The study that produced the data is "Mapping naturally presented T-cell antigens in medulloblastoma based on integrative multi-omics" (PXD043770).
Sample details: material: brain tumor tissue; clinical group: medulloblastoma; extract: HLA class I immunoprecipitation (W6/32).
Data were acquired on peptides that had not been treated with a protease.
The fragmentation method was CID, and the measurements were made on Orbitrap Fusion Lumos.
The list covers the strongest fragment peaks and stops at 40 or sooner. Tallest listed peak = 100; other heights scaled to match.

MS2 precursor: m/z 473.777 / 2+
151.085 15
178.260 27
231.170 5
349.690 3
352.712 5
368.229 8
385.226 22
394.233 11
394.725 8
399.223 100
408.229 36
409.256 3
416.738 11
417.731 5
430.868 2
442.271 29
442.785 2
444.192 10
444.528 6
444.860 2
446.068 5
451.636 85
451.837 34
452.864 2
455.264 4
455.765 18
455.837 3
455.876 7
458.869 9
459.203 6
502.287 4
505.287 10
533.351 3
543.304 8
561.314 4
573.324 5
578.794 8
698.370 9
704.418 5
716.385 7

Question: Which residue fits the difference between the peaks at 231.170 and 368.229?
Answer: Peak-to-peak difference 137.059; matches histidine (H), residue mass 137.059.

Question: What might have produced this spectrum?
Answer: ELAKHHVL (firm)

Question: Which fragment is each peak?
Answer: y2 at 231.170; b6-H2O++ at 349.690; y6++ at 352.712; y3 at 368.229; b7-H2O++ at 399.223; b7++ at 408.229; y7++ at 409.256; int(KHHV) at 502.287; y4 at 505.287; b5-H2O at 561.314; b6-H2O at 698.370; y6 at 704.418; b6 at 716.385

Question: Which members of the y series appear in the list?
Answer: y2, y3, y4, y6 and y7.